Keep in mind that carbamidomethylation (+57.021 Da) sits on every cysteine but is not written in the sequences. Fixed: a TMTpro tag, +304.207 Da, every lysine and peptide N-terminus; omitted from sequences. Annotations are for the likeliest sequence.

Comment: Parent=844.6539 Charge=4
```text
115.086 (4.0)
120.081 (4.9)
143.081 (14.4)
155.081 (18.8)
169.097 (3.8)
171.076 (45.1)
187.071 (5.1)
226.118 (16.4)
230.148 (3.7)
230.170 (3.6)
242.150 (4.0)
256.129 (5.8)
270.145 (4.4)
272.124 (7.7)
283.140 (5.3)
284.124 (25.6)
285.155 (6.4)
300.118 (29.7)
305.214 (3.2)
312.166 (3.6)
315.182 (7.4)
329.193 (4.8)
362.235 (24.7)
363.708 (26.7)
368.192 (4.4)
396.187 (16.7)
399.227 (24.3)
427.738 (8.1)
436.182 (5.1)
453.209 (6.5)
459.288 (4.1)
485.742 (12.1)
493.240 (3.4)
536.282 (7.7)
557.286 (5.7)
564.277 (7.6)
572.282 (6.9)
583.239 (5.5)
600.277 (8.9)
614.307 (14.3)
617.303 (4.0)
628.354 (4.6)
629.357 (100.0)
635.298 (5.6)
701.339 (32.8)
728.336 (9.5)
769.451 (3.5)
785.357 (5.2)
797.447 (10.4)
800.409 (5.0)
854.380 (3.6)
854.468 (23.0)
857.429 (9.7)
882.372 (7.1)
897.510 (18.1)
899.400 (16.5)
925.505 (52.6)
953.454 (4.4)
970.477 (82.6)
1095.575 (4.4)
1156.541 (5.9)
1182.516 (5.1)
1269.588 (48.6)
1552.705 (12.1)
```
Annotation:
m/z 329.193: y(3) +GPR
m/z 557.286: y(5) +PM
m/z 614.307: y(6) +G
m/z 701.339: y(7) +S
m/z 800.409: y(8) +V
m/z 857.429: y(9) +G
m/z 970.477: y(10) +P(ox)
m/z 485.742: y(10)++
m/z 1156.541: y(12) +GE
m/z 1269.588: y(13) +P(ox)
m/z 635.298: y(13)++
m/z 728.336: y(15)++ +GE
m/z 1552.705: y(16) +P
m/z 362.235: b(1) +G
m/z 459.288: b(2) +P
m/z 629.357: b(4) +P(ox)G
m/z 797.447: b(6) +PA
m/z 854.468: b(7) +G
m/z 925.505: b(8) +A
m/z 1095.575: b(10) +P(ox)G
m/z 312.166: y(3)-NH3
m/z 953.454: y(10)-NH3
m/z 769.451: a(6)
m/z 897.510: a(8)
m/z 143.081: int. P(ox)G-CO
m/z 155.081: int. GP
m/z 169.097: int. PA
m/z 171.076: int. P(ox)G
m/z 187.071: int. GE
m/z 226.118: int. PQ
m/z 270.145: int. P(ox)GV
m/z 283.140: int. GPQ
m/z 284.124: int. PGE
m/z 300.118: int. GEP(ox)
m/z 396.187: int. P(ox)GPQ
m/z 453.209: int. P(ox)GPQG
m/z 493.240: int. PP(ox)GPAG
m/z 583.239: int. PGEP(ox)GE
m/z 600.277: int. P(ox)GPQGF
m/z 120.081: Imm-F
m/z 305.214: intact tag
Leading candidate: GPP(ox)GPAGAP(ox)GPQGFQGNPGEP(ox)GEP(ox)GVSGPMGPR
Confidence in the match: 0.70
Neutral mass: 3374.586 Da

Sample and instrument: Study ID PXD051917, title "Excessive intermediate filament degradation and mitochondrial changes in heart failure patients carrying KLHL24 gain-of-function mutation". The biological source of the sample is Homo sapiens. Digest: trypsin. These are HCD spectra acquired on Orbitrap Exploris 480.